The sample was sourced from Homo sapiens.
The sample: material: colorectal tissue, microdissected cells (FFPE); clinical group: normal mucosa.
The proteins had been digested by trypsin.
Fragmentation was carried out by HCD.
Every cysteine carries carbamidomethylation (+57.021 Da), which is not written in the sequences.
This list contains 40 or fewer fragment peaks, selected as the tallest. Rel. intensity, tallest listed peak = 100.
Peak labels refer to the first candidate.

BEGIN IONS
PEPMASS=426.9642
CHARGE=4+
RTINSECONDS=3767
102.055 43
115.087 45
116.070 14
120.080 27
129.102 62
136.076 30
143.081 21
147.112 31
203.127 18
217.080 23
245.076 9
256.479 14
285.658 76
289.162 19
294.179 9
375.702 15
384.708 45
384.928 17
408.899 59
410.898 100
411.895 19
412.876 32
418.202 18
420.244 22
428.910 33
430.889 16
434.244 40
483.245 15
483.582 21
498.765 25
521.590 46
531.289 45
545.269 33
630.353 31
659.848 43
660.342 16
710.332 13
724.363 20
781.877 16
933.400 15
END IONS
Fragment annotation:
y2 +NR: 289.162
y3 +E: 418.202
y4 +I: 531.289
y5 +V: 630.353
y11^2: 659.848
y12^2 +E: 724.363
y12^3: 483.245
y13^2 +D: 781.877
y13^3: 521.590
y14^3 +A: 545.269
b2 +AA: 143.081
a2: 115.087
imm. E: 102.055
y12^3 isotope: 483.582
Possible peptides:
* AADESERGMKVIENR - 99%
PTMs: none
Molecular formula: C68H117N23O26S
Calculated monoisotopic mass: 1703.8261 Da